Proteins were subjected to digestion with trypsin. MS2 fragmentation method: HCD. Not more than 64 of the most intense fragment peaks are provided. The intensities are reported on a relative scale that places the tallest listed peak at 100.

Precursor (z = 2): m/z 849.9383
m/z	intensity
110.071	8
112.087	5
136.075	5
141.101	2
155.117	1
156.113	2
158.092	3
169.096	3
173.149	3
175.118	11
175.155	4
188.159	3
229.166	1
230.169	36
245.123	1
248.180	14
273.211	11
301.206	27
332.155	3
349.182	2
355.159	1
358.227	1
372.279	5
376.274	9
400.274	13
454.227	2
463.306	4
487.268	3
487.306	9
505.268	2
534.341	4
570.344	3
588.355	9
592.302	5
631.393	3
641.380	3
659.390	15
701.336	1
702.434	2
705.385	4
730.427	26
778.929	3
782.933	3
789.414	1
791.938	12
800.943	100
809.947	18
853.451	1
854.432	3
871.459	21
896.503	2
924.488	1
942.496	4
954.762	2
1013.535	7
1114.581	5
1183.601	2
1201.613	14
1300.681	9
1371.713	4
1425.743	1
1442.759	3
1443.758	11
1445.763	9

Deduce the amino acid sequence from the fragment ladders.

Precursor at m/z 849.9383 and 2+, hence neutral mass 1697.862 Da.

y ladder, read from the C-terminal end, beginning with water plus a proton (19.018):
y1 175.118: +156.100 = R
y3 349.182: +174.064 = perhaps S + S
y 505.268: +156.086 = a gap that could be R, or G + V
y 592.302: +87.034 = S
y 705.385: +113.083 = L/I
Gap between the last y ion and the whole peptide (MH+): 993.48 = an unresolved gap

b series (read from the N-terminus; start 1.007, a proton):
b1 301.206: +300.199 = A with the terminal +229.16
b2 400.274: +99.068 = V
b3 487.306: +87.032 = S
b4 588.355: +101.049 = T
b5 659.390: +71.035 = A
b6 730.427: +71.037 = A

Given the precursor mass, the b ion at 730.427 and the y ion at 705.385 break bonds that are 264.06 apart: an unresolved gap

Together the steps give (tmt)-AVSTAA{264.06}LS{156.086}{174.064}R, with each open stretch written as its mass. L is written for L/I.

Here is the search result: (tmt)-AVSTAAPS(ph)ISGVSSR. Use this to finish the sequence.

PS(ph) weighs 264.051, for the gap of 264.06.
GV weighs 156.090, for the gap of 156.086.
SS weighs 174.064, for the gap of 174.064.
Whole peptide: calculated 1697.855 Da, measured 1697.862.

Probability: 0.99
Annotation: 112.087 is imm. R-NH3; 141.101 is internal AP-CO; 158.092 is y1-NH3; 169.096 is internal AP; 175.118 is y1; 230.169 is tag ion; 245.123 is y2-NH3; 273.211 is a1; 301.206 is b1; 332.155 is y3-NH3; 349.182 is y3; 372.279 is a2; 400.274 is b2; 487.306 is b3; 505.268 is y5; 570.344 is b4-H2O; 588.355 is b4; 592.302 is y6; 631.393 is a5; 641.380 is b5-H2O; 659.390 is b5; 702.434 is a6; 705.385 is y7; 730.427 is b6; 800.943 is p-H3PO4(2+); 871.459 is y9-H3PO4; 896.503 is b8-H3PO4; 942.496 is y10-H3PO4; 1013.535 is y11-H3PO4; 1114.581 is y12-H3PO4; 1201.613 is y13-H3PO4; 1300.681 is y14-H3PO4